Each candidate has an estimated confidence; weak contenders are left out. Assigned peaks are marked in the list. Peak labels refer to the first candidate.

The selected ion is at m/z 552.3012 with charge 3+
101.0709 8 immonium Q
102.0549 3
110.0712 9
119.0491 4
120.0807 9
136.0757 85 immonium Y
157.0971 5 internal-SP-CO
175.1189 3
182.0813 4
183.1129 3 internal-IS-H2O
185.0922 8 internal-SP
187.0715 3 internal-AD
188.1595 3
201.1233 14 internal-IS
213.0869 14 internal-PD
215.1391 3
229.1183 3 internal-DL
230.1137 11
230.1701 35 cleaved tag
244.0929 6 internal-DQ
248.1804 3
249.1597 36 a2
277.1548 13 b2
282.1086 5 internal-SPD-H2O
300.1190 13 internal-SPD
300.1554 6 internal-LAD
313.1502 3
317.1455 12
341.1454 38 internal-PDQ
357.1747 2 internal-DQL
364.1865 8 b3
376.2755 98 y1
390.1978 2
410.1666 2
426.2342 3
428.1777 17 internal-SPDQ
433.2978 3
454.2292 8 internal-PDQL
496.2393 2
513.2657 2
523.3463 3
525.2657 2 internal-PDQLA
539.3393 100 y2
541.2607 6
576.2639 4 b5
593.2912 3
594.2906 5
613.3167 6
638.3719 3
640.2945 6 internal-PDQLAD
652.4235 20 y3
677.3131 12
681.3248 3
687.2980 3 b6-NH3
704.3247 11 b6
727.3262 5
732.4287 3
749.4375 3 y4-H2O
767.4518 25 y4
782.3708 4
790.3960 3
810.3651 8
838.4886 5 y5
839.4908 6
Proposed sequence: YISPDQLADLYK(tmt)
How sure: 0.99
Chemical formula: C74[13C]4H120N15[15N]O23 | Theoretical neutral mass: 1653.8817 Da | Explained intensity: 80% | Bond coverage: 9 of 11 | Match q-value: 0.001 | Protein: Alpha-enolase (ENO1, P06733) | Location: 270-281 | Observed mass: 1653.882 Da | Stretches of unproven order: Y1-I2, P4-D5

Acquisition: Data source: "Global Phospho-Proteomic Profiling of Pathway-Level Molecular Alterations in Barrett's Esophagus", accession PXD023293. The biological material was derived from Homo sapiens. Experimental condition: material: esophageal biopsy; multiplexed: Barrett's esophagus, paired adjacent normal and non-Barrett's control biopsies. Digested with trypsin. Measurements were performed with Q Exactive HF-X as the instrument. Processing: isotope clusters collapsed and converted to charge 1; other peaks left as measured.